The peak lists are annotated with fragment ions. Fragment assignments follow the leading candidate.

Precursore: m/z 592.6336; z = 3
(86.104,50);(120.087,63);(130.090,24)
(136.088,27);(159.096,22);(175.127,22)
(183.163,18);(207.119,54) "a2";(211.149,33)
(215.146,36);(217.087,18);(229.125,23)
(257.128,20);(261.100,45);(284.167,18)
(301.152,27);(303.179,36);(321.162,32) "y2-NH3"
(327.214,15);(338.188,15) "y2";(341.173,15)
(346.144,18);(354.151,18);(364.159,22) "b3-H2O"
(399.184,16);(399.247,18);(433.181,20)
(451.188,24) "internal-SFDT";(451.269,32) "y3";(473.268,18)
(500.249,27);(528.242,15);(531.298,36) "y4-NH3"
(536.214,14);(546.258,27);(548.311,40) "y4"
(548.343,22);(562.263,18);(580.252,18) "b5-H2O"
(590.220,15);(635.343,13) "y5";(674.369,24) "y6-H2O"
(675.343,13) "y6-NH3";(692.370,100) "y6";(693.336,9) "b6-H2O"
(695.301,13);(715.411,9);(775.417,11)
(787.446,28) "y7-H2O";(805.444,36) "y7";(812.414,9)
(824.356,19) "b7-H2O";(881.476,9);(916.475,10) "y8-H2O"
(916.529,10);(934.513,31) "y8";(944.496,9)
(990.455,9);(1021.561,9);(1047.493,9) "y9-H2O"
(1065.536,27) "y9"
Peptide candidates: {"FSFDTIMELGSPIYR": "toss-up, 50%", "FSFDTIMELGSPLYR": "toss-up, 50%"}

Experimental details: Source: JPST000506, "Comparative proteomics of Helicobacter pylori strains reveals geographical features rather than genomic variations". The sample: organism: Helicobacter pylori. Digestion was done with trypsin.